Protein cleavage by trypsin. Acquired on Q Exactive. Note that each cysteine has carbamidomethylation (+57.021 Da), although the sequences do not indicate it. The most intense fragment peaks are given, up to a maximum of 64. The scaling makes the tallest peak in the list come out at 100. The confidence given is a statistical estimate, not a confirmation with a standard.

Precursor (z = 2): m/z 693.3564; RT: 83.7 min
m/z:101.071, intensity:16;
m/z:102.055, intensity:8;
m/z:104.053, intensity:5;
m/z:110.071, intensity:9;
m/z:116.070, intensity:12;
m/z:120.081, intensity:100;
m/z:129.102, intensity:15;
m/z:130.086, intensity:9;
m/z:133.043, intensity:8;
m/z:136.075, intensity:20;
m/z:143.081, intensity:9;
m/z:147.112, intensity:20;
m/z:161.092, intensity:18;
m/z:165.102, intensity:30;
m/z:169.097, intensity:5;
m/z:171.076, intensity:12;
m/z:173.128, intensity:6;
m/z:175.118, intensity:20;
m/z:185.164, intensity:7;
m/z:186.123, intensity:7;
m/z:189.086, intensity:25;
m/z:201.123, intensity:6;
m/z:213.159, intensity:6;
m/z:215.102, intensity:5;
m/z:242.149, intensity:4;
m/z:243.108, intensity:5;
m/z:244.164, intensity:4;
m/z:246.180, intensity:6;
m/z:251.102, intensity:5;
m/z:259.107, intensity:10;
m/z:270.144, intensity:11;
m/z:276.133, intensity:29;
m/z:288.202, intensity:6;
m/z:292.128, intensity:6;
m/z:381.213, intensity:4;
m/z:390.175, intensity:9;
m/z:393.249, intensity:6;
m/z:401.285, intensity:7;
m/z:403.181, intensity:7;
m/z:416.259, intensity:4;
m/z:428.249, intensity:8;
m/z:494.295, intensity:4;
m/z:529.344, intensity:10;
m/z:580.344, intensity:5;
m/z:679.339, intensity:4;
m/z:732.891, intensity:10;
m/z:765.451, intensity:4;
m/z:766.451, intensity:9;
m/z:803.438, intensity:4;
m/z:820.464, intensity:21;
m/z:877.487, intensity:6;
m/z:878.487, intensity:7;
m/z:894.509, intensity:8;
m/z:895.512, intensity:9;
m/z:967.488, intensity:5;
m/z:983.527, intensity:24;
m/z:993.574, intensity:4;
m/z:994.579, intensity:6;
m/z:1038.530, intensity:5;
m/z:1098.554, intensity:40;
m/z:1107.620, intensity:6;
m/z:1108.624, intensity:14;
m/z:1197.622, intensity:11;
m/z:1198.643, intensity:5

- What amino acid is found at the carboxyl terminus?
  Arginine, i.e. R.

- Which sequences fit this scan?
  STVDYQYQLLR
Posterior probability: 99%

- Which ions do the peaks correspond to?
  - 175.118: y1
- 288.202: y2
- 401.285: y3
- 529.344: y4
- 820.464: y6
- 983.527: y7
- 1098.554: y8
- 1197.622: y9
- 189.086: b2
- 403.181: b4
- 803.438: y6-NH3
- 171.076: b2-H2O
- 270.144: b3-H2O
- 161.092: a2
- 101.071: Q immonium
- 136.075: Y immonium

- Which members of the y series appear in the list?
  y1, y2, y3, y4, y6, y7, y8 and y9.

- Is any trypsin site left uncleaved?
  The peptide contains none.